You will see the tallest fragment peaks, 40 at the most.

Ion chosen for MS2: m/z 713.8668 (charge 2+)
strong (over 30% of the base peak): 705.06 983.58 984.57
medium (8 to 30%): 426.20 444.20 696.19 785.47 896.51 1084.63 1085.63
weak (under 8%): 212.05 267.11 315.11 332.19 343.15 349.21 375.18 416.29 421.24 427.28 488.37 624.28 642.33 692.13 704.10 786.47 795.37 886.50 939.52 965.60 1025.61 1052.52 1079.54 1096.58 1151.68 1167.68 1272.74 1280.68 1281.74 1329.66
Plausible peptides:
- PGGMTPTPAEIVEK [0.99]
Theoretical neutral mass: 1425.7174 Da | Bonds covered: 11 of 13 | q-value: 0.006 | From protein: Ferredoxin/flavodoxin oxidoreductase,alpha subunit (CD630_01160, Q18CK8) | Residues: 331-344 | Neutral mass: 1425.719 Da | Order not fixed by the main ion series: P8-E10
Fragment matches:
- y3 +VEK, 375.18
- y4 +I, 488.37
- y7 +PAE, 785.47
- y8 +T, 886.50
- y9 +P, 983.58
- y10 +T, 1084.63
- y12 +GM, 1272.74
- y13 +G, 1329.66
- b3 +PGG, 212.05
- b4 +M, 343.15
- b5 +T, 444.20
- b7 +PT, 642.33
- b10 +PAE, 939.52
- b11 +I, 1052.52
- b12 +V, 1151.68
- b13 +E, 1280.68
- y9-H2O, 965.60
- b5-H2O, 426.20
- b7-H2O, 624.28
- a4, 315.11
- a5, 416.29
- precursor-H2O 2+, 705.06
- b5-H2O 13C, 427.28
- y7 13C, 786.47
- y9 13C, 984.57
- y10 13C, 1085.63
- b13 13C, 1281.74

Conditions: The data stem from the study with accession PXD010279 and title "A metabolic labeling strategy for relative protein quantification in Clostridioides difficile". The sample under study is from Clostridioides difficile 630. Cytosolic protein from sonicated cells, 14N sample mixed 1:1 with 15N heavy standard, SDS-PAGE with 10 gel slices, in-gel trypsin digestion, iRT peptides; nanoLC C18 80 min gradient, LTQ Orbitrap Velos Pro, top-20 DDA. Experimental condition: strain: 630Δerm; material: cells; extract: cytosolic protein fraction; medium: brain heart infusion (BHI) complex medium; time: late exponential phase; internal standard: 15N-labelled cells grown on 15N-CDCM. The enzyme used for digestion was trypsin. These are CID spectra acquired on LTQ Orbitrap Velos. Fragment m/z values are accurate only to about 0.5.